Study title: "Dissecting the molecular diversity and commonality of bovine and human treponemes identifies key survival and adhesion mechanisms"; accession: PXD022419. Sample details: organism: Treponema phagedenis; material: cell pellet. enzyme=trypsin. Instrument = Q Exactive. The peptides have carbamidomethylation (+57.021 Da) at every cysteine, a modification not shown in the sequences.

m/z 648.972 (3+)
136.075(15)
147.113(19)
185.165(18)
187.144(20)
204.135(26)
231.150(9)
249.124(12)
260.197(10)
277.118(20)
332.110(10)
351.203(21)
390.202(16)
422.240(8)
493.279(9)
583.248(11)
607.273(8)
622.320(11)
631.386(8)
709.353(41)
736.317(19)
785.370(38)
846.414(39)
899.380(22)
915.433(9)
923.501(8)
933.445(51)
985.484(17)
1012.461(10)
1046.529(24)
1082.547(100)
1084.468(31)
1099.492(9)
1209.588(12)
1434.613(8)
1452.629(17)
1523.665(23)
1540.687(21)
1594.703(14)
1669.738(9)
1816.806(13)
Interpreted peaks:
* 147.113 = y1
* 204.135 = y2
* 351.203 = y3
* 422.240 = y4
* 493.279 = y5
* 622.320 = y6
* 709.353 = y7
* 846.414 = y8
* 933.445 = y9
* 1046.529 = y10
* 1209.588 = y11
* 1540.687 = y14
* 1669.738 = y15
* 1816.806 = y16
* 607.273 = b5
* 736.317 = b6
* 899.380 = b7
* 1012.461 = b8
* 1099.492 = b9
* 1452.629 = b12
* 1523.665 = b13
* 1594.703 = b14
* 915.433 = y9-H2O
* 1434.613 = b12-H2O
* 249.124 = internal FE-CO
* 277.118 = internal FE
* 332.110 = internal ESD
* 136.075 = immonium Y
Hits:
#1 KFESDEYLSHSEAAFGK (prob. 0.99)
PTMs: none
Precursor neutral mass: 1943.894 Da
Residues the ladder does not order: S4-D5